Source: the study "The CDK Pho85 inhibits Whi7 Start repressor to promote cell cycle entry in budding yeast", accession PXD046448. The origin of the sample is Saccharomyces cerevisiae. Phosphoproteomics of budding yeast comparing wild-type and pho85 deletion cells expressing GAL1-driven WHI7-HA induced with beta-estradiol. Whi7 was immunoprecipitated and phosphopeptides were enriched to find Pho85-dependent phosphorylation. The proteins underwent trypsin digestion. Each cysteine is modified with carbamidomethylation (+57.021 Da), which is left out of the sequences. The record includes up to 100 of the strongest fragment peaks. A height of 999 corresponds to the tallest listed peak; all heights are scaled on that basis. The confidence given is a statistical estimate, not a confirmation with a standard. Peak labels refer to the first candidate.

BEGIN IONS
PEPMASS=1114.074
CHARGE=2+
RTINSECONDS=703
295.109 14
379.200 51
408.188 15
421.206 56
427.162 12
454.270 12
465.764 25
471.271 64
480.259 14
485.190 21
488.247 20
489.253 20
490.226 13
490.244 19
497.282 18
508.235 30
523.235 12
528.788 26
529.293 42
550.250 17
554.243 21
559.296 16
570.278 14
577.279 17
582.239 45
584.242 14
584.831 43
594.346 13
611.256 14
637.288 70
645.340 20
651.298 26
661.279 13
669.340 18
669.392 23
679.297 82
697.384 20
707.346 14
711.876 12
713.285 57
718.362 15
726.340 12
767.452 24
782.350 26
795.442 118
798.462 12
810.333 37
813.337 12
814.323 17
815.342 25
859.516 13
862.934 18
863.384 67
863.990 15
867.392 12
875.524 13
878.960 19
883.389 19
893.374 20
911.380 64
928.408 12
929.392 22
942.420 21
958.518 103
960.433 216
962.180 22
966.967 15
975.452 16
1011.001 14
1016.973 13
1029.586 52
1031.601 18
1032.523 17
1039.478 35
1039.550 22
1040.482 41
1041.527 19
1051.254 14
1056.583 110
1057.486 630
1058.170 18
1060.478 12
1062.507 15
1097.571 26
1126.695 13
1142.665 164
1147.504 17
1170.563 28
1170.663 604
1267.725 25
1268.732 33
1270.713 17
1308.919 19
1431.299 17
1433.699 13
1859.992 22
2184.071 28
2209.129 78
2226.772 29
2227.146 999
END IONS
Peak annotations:
379.200  y3
508.235  y4
637.288  y5
863.384  y7
960.433  y8
1057.486  y9
1170.563  y10
878.960  y15 2+
471.271  b5
795.442  b8
958.518  b9
529.293  b10 2+
1170.663  b11
1267.725  b12
490.226  y4-H2O
942.420  y8-H2O
1039.478  y9-H2O
577.279  y10-NH3 2+
1039.550  b10-H2O
1032.523  b19-NH3 2+
767.452  a8
1142.665  a11
2227.146  parent
421.206  internal-PPPE
485.190  internal-PEEE
488.247  internal-PQVY
550.250  internal-PPPEE
582.239  internal-PPEEE
679.297  internal-PPPEEE
713.285  internal-PPEEEM
1040.482  y9-H2O isotope
1268.732  b12 isotope
Proposed sequence: GSVRAPQVYVLPPPEEEMTK, confident, 99%
Formula: C99H159N25O31S
Backbone bonds with an ion: 10 of 19
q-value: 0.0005
Neutral mass: 2226.133 Da
Order not fixed by the main ion series: G1-A5, P6-V8, P14-E15, M18-K20